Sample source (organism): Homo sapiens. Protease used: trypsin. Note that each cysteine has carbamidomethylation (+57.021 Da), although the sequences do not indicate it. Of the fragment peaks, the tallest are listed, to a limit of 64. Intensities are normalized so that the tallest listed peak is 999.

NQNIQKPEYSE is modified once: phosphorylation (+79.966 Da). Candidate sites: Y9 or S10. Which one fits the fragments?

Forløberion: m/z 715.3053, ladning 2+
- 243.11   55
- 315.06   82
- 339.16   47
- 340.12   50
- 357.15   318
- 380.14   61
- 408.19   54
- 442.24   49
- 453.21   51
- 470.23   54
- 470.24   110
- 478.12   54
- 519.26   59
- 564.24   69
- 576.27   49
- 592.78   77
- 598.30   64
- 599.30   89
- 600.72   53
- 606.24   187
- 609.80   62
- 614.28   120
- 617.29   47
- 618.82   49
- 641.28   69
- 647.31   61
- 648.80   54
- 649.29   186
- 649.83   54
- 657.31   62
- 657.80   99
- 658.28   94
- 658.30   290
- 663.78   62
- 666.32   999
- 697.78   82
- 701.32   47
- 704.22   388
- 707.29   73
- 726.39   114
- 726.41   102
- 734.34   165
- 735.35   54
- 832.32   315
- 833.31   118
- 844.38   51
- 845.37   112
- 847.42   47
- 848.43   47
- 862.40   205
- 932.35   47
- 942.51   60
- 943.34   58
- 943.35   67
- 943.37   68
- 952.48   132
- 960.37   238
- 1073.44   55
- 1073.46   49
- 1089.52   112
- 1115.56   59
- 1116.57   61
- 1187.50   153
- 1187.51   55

y2 at 315.06 and b9 at 1115.56 will fit S10 but will not fit Y9. S10 is the site: NQNIQKPEYS(ph)E.

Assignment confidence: near certain, 99%
Peak labels:
y2 315.06
y3 478.12
y5 704.22
y6 832.32
y7 960.37
y8 1073.46
y9 1187.50
y10²⁺ 658.28
b2 243.11
b3 357.15
b4 470.24
b5 598.30
b6 726.39
b8 952.48
b9 1115.56
y3-H3PO4 380.14
y5-H3PO4 606.24
y6-H3PO4 734.34
y7-H3PO4 862.40
y7-NH3 943.34
y9-H3PO4 1089.52
y10-H2O²⁺ 649.29
b3-NH3 340.12
b4-NH3 453.21
b10-H3PO4²⁺ 592.78
a4 442.24
precursor-H3PO4²⁺ 666.32
b9 iso1 1116.57